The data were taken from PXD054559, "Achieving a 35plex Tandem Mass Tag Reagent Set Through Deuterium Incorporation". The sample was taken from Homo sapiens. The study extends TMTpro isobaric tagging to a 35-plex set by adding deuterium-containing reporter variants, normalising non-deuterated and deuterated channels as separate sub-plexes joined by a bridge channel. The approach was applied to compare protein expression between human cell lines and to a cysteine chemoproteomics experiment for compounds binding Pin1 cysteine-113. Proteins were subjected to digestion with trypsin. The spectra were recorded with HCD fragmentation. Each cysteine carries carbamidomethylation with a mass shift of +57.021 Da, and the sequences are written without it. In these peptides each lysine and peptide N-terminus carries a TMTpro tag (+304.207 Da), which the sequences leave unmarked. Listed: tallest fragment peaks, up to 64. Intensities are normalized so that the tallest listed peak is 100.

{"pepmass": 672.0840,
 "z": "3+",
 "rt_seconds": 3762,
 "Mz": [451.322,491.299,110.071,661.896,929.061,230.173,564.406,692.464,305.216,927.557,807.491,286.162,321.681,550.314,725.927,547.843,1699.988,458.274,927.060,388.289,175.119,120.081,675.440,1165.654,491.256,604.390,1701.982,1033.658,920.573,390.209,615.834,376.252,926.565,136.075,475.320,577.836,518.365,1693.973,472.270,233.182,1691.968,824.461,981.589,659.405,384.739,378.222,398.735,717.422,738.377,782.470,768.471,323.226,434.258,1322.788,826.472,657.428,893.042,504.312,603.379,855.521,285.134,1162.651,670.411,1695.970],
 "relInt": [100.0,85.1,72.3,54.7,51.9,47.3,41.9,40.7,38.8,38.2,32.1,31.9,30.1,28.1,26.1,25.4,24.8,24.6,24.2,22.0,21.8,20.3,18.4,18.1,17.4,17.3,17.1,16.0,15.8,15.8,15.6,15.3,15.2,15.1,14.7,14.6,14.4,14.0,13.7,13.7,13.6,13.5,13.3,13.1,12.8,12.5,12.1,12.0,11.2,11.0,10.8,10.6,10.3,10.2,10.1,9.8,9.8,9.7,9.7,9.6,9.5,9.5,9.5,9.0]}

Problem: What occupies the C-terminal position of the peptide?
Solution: Lysine, symbol K.

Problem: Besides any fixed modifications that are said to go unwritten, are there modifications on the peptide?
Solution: Nope.

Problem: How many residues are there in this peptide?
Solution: Length: 9 residues.

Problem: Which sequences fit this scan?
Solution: KEDLLDQLK 0.99

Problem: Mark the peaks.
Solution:
mz,ion
305.216,tag ion
451.322,y1
491.299,b3++
547.843,b4++
564.406,y2
604.390,b5++
661.896,b6++
675.440,y3-NH3
692.464,y3
717.422,b7-NH3++
725.927,b7++
782.470,b8++
807.491,y4
920.573,y5
981.589,b3
1033.658,y6
1322.788,b6